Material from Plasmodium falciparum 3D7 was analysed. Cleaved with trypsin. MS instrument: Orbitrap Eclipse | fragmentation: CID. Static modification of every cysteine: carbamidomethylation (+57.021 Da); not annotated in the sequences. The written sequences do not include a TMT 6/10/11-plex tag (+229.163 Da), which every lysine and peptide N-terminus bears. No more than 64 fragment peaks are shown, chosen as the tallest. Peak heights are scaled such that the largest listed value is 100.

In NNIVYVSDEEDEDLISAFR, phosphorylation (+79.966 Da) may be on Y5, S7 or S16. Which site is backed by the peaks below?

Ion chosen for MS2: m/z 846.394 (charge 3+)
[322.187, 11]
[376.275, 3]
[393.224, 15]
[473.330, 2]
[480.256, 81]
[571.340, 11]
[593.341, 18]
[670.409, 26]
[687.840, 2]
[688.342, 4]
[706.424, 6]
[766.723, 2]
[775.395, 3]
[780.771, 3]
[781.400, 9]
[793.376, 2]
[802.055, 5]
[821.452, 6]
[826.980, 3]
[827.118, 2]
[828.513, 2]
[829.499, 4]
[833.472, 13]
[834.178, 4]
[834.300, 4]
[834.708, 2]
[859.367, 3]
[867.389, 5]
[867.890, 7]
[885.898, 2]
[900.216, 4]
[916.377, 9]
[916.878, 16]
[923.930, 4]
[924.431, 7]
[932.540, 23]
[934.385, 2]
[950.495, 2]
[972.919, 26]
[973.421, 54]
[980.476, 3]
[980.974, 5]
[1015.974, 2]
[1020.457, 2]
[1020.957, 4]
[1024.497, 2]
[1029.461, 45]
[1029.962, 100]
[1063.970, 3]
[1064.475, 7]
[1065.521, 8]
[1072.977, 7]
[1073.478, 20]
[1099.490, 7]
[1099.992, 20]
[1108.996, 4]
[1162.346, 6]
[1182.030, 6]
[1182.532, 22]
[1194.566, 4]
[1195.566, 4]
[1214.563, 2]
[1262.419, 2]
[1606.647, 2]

So it is S7: NNIVYVS(ph)DEEDEDLISAFR. The signal assigned to b5 at 833.472 and b6 at 932.540 is compatible with S7 and not with Y5. What is seen for y4 at 480.256, y5 at 593.341 and y9 at 1065.521 fits S7 and does not fit S16.

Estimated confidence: 99%
Annotated peaks: 480.26 y4, 670.41 b4, 932.54 b6, 593.34 y5, 393.22 y3, 833.47 b5, 322.19 y2, 571.34 b3, 1065.52 y9, 821.45 y7, 706.42 y6, 1195.57 y10 iso1, 1194.57 y10, 950.50 y8, 934.39 y15^2, 1214.56 b8